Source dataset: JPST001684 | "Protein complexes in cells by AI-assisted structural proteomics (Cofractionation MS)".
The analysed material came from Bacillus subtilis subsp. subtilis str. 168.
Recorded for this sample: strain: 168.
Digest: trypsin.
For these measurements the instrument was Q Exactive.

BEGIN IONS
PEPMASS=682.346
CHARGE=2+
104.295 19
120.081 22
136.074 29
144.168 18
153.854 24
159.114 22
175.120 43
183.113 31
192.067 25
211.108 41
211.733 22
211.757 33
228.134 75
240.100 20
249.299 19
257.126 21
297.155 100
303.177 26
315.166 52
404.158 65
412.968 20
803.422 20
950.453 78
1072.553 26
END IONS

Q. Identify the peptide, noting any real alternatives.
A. LNSVM[+15.9949]QQLMQR
Conf.: 0.98

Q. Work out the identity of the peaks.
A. [(175.12, "y1"), (303.18, "y2"), (803.42, "y6"), (950.45, "y7"), (228.13, "b2"), (315.17, "b3"), (1072.55, "y9-CH4SO"), (211.11, "b2-NH3"), (297.16, "b3-H2O"), (257.13, "QQ internal"), (404.16, "M[+15.9949]QQ internal")]